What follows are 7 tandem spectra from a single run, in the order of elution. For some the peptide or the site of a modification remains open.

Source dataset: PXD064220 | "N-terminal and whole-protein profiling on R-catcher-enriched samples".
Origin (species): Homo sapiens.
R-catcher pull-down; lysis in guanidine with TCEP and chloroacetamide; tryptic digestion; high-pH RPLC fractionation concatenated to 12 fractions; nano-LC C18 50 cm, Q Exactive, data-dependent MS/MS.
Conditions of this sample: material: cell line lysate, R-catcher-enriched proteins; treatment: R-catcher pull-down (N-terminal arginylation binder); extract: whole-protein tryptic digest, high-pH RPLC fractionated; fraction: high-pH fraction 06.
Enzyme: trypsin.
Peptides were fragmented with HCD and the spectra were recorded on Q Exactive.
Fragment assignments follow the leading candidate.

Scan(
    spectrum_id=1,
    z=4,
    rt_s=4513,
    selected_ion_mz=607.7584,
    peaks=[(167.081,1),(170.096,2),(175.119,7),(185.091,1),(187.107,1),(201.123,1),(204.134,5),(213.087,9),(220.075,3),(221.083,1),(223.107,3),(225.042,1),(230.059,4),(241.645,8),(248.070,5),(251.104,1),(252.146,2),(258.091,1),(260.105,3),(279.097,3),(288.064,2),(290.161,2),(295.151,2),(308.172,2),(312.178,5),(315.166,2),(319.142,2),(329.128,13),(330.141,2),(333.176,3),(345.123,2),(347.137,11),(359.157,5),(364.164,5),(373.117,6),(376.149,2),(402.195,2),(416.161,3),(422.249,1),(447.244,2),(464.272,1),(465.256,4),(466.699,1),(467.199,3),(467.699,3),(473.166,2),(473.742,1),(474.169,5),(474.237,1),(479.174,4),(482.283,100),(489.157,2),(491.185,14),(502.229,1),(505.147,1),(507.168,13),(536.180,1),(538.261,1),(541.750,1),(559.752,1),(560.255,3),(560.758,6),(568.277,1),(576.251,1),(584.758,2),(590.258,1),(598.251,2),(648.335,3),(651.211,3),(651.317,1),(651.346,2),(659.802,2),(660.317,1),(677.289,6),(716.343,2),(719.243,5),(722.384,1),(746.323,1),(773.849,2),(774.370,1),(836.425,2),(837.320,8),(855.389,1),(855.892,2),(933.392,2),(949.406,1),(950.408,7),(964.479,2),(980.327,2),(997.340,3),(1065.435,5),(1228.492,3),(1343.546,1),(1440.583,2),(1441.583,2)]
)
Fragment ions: no ion series assigned
Possible sequences: none found

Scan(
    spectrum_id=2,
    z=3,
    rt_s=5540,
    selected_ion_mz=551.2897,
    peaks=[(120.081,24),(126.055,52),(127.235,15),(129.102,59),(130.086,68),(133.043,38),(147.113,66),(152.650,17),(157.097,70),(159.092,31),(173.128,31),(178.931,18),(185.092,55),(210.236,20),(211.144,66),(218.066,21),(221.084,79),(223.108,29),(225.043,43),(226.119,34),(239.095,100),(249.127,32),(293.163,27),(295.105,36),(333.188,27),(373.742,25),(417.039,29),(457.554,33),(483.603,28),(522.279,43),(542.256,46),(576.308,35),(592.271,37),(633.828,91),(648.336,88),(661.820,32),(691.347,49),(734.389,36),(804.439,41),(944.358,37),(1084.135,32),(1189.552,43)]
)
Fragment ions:
y1: 147.113
y5: 592.271
y6: 691.347
y7: 804.439
y11++: 633.828
b2: 185.092
y1-H2O: 129.102
y1-NH3: 130.086
y10-H2O++: 576.308
a2: 157.097
imm C(cam): 133.043
Possible sequences:
1. SPSLPDHLLVC(cam)AVDK with an M+1 precursor, 90%

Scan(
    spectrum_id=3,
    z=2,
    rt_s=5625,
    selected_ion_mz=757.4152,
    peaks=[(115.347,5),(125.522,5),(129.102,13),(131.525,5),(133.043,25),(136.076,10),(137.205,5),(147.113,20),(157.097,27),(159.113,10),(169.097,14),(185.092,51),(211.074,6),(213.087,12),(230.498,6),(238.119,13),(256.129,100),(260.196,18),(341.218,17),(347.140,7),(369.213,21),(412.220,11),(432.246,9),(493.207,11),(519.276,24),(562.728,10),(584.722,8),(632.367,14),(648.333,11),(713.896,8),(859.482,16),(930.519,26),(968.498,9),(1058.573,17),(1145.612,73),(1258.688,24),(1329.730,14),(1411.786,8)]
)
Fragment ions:
y1: 147.113
y2: 260.196
y12: 1145.612
y13: 1258.688
y14: 1329.730
b2: 185.092
b3: 256.129
b4: 369.213
y1-H2O: 129.102
b3-H2O: 238.119
a2: 157.097
a4: 341.218
int(PD): 213.087
Possible sequences:
1. PSALGSGSPDSVAKLK, 90%

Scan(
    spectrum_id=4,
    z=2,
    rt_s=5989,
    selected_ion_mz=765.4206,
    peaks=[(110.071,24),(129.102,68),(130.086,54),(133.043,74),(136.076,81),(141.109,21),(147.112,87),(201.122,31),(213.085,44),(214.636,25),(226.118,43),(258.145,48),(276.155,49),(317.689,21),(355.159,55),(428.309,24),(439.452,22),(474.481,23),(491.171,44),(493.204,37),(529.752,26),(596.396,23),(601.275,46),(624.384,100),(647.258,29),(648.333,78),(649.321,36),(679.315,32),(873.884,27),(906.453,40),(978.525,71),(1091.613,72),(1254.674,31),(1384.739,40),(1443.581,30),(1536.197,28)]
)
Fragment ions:
y1: 147.112
y2: 276.155
y7: 906.453
b5: 624.384
b8: 978.525
b9: 1091.613
b10: 1254.674
y1-H2O: 129.102
y1-NH3: 130.086
y2-H2O: 258.145
int(PQE): 355.159
imm Y: 136.076
Possible sequences:
1. (fo)-RILNVPQELYEK, 30%
2. anything else, 70%

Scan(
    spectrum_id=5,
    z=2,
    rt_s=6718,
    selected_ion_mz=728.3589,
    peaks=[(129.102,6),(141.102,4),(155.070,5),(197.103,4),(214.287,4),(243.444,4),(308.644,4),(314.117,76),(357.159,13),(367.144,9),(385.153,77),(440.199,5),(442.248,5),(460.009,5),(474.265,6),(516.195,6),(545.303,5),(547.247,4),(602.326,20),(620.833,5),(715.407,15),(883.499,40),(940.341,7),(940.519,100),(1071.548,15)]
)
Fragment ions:
y4: 474.265
y5: 545.303
y6: 602.326
y7: 715.407
y9: 883.499
y9++: 442.248
y10: 940.519
y11: 1071.548
b3: 314.117
b4: 385.153
b5: 516.195
b4-H2O: 367.144
a4: 357.159
Possible sequences:
1. (fo)-MGPAMGPALGAGIER, 90%

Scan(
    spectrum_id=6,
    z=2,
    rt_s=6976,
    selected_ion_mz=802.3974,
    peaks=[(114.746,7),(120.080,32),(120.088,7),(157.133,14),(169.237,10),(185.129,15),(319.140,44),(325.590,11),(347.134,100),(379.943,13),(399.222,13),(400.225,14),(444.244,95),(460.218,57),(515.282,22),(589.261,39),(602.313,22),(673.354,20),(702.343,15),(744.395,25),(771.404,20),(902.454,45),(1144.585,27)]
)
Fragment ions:
y4: 444.244
y5: 515.282
y6: 602.313
y7: 673.354
y8: 744.395
y10: 902.454
y12: 1144.585
b3: 347.134
b4: 460.218
b5: 589.261
b6: 702.343
a3: 319.140
imm F: 120.080
Possible sequences:
1. (fo)-GNFLELSAAASAPAEK, 90%

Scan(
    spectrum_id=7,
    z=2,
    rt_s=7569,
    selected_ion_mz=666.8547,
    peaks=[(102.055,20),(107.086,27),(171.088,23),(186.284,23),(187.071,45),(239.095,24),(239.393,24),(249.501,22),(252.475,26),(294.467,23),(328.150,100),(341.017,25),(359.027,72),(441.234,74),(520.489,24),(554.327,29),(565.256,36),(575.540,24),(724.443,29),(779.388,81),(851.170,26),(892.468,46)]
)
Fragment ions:
y5: 565.256
y7: 779.388
y8: 892.468
b3: 328.150
b4: 441.234
int(GE): 187.071
imm E: 102.055
Possible sequences:
1. (fo)-LGELILTSESSR, 40%
2. anything else, 60%